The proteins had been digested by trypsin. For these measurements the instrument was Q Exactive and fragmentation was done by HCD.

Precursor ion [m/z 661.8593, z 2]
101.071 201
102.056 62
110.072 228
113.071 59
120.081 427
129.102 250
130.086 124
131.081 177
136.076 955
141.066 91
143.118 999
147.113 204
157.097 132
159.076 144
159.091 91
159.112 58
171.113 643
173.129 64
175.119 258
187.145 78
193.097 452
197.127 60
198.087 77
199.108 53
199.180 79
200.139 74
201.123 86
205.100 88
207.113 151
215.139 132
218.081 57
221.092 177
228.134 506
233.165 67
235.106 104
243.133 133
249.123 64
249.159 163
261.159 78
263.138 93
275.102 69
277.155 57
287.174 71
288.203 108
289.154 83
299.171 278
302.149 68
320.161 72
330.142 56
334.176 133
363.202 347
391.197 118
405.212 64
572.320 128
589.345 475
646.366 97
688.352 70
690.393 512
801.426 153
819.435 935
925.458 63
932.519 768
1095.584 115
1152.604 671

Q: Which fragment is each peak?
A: imm(E) (102.056); imm(F) (120.081); internal VG-CO (129.102); imm(Y) (136.076); a2+ (143.118); internal VG (157.097); b2+ (171.113); y1+ (175.119); internal GY-CO (193.097); internal TP (199.108); a3+ (200.139); internal IE-CO (215.139); internal GY (221.092); b3+ (228.134); internal IE (243.133); internal YI-CO (249.159); internal YI (277.155); y2+ (288.203); internal PFG (302.149); internal VGY (320.161); internal GYI (334.176); a4+ (363.202); b4+ (391.197); y5-NH3+ (572.320); y5+ (589.345); y6+ (690.393); y7-H2O+ (801.426); y7+ (819.435); y8+ (932.519); y9+ (1095.584); y10+ (1152.604)

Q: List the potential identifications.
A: AVGYIETPFGLR
Confidence in the match: 99%